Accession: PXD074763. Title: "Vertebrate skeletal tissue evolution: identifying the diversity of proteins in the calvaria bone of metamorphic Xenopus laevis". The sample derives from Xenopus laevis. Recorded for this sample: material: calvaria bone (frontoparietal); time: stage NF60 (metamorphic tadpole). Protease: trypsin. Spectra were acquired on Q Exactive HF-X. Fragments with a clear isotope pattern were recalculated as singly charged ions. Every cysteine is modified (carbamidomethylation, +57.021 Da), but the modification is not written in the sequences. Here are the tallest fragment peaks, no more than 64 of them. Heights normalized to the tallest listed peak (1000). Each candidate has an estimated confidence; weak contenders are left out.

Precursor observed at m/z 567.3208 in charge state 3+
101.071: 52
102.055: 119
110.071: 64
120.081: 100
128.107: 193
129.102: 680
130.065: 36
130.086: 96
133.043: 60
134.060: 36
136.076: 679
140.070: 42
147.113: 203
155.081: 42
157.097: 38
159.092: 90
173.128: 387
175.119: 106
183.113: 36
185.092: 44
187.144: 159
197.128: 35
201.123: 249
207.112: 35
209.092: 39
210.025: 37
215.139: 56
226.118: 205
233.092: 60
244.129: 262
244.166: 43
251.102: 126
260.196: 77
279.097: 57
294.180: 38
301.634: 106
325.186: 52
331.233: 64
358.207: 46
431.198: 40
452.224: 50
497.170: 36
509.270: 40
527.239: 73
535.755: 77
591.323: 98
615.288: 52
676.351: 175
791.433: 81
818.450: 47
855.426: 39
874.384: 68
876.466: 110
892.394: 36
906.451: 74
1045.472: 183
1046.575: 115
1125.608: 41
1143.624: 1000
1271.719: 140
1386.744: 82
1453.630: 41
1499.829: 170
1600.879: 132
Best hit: VTIDKPGLSLSEEALK (0.99)
Modified residues: none
Molecular formula: C75H130N18O26
Share of listed intensity explained: 49%
Backbone bonds with an ion: 11 of 15
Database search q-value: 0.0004
Protein's organism: Xenopus laevis
Neutral mass: 1698.941 Da
Peak annotations:
101.071: 52 ?
102.055: 119 imm E
110.071: 64 ?
120.081: 100 ?
128.107: 193 ?
129.102: 680 y1-H2O
130.065: 36 ?
130.086: 96 y1-NH3
133.043: 60 ?
134.060: 36 ?
136.076: 679 ?
140.070: 42 ?
147.113: 203 y1
155.081: 42 ?
157.097: 38 ?
159.092: 90 ?
173.128: 387 a2
175.119: 106 ?
183.113: 36 b2-H2O
185.092: 44 ?
187.144: 159 ?
197.128: 35 ?
201.123: 249 b2
207.112: 35 ?
209.092: 39 ?
210.025: 37 ?
215.139: 56 ?
226.118: 205 ?
233.092: 60 ?
244.129: 262 ?
244.166: 43 ?
251.102: 126 ?
260.196: 77 y2
279.097: 57 ?
294.180: 38 ?
301.634: 106 ?
325.186: 52 ?
331.233: 64 y3
358.207: 46 ?
431.198: 40 ?
452.224: 50 ?
497.170: 36 ?
509.270: 40 ?
527.239: 73 ?
535.755: 77 ?
591.323: 98 ?
615.288: 52 ?
676.351: 175 y6
791.433: 81 ?
818.450: 47 ?
855.426: 39 ?
874.384: 68 ?
876.466: 110 y8
892.394: 36 ?
906.451: 74 ?
1045.472: 183 ?
1046.575: 115 y10
1125.608: 41 y11-H2O
1143.624: 1000 y11
1271.719: 140 y12
1386.744: 82 y13
1453.630: 41 ?
1499.829: 170 y14
1600.879: 132 y15